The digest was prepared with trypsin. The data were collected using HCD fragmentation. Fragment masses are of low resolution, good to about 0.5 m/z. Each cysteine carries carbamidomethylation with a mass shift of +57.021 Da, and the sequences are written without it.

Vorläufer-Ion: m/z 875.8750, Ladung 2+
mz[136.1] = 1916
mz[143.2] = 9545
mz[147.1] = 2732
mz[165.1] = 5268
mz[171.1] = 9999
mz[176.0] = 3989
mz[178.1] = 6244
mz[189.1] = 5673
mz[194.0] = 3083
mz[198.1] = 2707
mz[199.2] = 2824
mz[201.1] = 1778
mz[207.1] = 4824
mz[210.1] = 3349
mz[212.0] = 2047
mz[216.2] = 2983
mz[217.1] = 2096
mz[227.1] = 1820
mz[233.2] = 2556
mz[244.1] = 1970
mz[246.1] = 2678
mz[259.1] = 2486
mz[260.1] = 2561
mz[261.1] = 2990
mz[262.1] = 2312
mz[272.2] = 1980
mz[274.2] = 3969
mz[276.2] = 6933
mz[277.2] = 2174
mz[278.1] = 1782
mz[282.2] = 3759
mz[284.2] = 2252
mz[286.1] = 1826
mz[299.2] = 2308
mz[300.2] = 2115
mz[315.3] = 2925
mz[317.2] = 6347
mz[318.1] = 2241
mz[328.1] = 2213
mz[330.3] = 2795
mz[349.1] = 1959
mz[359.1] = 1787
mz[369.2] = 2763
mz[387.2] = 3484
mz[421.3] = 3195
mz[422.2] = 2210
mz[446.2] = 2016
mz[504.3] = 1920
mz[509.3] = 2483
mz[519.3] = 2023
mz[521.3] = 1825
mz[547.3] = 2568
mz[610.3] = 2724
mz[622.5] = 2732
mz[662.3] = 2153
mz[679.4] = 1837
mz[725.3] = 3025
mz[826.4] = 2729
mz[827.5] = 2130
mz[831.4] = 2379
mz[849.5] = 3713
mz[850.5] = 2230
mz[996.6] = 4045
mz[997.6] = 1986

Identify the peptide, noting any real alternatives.
AVTDCTSNFCLFQST (almost certain)

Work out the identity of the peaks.
mz,ion
171.1,b2
143.2,a2
317.2,y3-H2O
207.1,y2
996.6,b9
849.5,b8
387.2,b4
369.2,b4-H2O
547.3,b5
850.5,b8 M+1
519.3,a5
997.6,b9 M+1
272.2,b3

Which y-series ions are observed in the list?
y2.

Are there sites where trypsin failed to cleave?
Missed cleavages: none.